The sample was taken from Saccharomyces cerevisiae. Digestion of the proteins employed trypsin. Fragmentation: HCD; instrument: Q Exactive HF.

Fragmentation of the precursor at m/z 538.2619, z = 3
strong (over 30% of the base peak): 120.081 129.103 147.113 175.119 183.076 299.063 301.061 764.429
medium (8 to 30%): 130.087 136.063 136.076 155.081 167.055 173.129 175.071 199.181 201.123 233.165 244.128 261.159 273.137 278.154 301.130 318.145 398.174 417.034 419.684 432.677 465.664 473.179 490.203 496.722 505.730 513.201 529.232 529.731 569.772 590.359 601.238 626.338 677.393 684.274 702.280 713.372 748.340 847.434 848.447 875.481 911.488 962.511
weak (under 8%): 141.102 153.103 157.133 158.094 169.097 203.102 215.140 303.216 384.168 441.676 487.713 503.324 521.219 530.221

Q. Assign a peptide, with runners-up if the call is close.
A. HYGDQTFSSSTVKR
Probability: 99%

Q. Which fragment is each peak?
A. imm. F 120.081, imm. Y 136.076, y1-NH3 158.094, y1 175.119, a2 273.137, b2 301.130, y2 303.216, b4 473.179, y4 503.324, y5 590.359, b5 601.238, y6 677.393, b6-H2O 684.274, b6 702.280, y7 764.429, y8 911.488

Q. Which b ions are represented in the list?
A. b2, b4, b5 and b6.

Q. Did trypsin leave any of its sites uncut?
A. n = 1; after K13.